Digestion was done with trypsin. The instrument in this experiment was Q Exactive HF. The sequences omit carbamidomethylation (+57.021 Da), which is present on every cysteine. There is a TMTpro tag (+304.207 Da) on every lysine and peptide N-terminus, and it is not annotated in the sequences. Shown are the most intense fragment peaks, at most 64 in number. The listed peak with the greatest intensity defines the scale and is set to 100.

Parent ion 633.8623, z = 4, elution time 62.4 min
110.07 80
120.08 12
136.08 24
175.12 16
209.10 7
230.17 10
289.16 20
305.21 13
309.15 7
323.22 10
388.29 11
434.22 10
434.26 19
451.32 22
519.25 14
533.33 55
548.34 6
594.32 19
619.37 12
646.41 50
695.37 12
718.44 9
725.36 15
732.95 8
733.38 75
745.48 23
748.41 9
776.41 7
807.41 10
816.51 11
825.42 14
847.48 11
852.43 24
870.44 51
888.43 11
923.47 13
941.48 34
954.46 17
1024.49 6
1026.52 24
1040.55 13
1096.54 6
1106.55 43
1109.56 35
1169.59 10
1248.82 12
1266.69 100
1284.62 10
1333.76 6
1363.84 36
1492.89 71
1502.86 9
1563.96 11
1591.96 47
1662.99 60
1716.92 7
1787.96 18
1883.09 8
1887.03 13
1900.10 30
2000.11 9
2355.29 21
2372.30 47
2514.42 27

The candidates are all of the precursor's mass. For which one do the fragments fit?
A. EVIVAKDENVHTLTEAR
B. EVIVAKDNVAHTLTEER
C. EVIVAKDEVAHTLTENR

Answer: C, EVIVAKDEVAHTLTENR. Counting the matched b and y ions gives 16 for A, 14 for B and 23 for C.

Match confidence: 99%
Annotation: 110.07 (H immonium); 733.38 (y6+); 1492.89 (b8+); 1662.99 (b10+); 533.33 (b2+); 870.44 (y7+); 646.41 (b3+); 1591.96 (b9+); 1363.84 (b7+); 941.48 (y8+); 852.43 (y7-H2O+); 745.48 (b4+); 289.16 (y2+); 434.26 (b1+); 1787.96 (y13+); 175.12 (y1+); 519.25 (y4+); 1887.03 (y14+); 305.21 (intact tag); 1040.55 (y9+); 923.47 (y8-H2O+); 1248.82 (b6+); 619.37 (internal AKD); 1563.96 (a9+); 816.51 (b5+); 1169.59 (y10+); 1284.62 (y11+); 748.41 (internal AKDE); 718.44 (internal VAKD); 2000.11 (y15+); 1883.09 (b12-H2O+); 1716.92 (y12+); 209.10 (internal AH); 548.34 (internal KD)